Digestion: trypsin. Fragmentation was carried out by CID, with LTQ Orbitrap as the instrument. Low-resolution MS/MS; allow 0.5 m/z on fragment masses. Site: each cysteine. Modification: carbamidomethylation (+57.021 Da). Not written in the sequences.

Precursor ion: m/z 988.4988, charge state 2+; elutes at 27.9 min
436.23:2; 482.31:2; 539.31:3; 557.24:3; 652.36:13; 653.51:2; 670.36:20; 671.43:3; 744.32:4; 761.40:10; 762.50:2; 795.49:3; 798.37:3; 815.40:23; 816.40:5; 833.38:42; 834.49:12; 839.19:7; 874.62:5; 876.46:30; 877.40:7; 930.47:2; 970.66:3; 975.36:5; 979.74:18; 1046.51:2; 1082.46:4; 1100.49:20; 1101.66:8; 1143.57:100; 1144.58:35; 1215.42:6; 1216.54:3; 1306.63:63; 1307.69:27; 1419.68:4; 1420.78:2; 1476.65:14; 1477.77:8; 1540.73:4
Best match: DIASLGIYPAVDPLDSSSR
Confidence: secure, 99%
Alternative assignments: nothing close
Modified residues: none; Molecular formula: C86H138N22O31; Monoisotopic mass: 1974.9898 Da; Cleavages seen: 12 of 18; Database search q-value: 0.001; Order not fixed by the main ion series: D1-I2, P13-D15, S16-R19
Fragment matches: 436.23 y4 | 482.31 b5-H2O | 539.31 b6-H2O | 557.24 b6 | 652.36 b7-H2O | 653.51 b7-H2O 13C | 670.36 b7 | 671.43 b7 13C | 744.32 y7-NH3 | 761.40 y7 | 762.50 y7 13C | 795.49 y15++ | 815.40 b8-H2O | 833.38 b8 | 834.49 b8 13C | 839.19 y16++ | 874.62 y17++ | 876.46 y8 | 877.40 y8 13C | 930.47 b9 | 975.36 y9 | 979.74 prec-H2O++ | 1046.51 y10 | 1082.46 b11-H2O | 1100.49 b11 | 1101.66 b11 13C | 1143.57 y11 | 1144.58 y11 13C | 1306.63 y12 | 1307.69 y12 13C | 1419.68 y13 | 1420.78 y13 13C | 1476.65 y14 | 1477.77 y14 13C | 1540.73 b15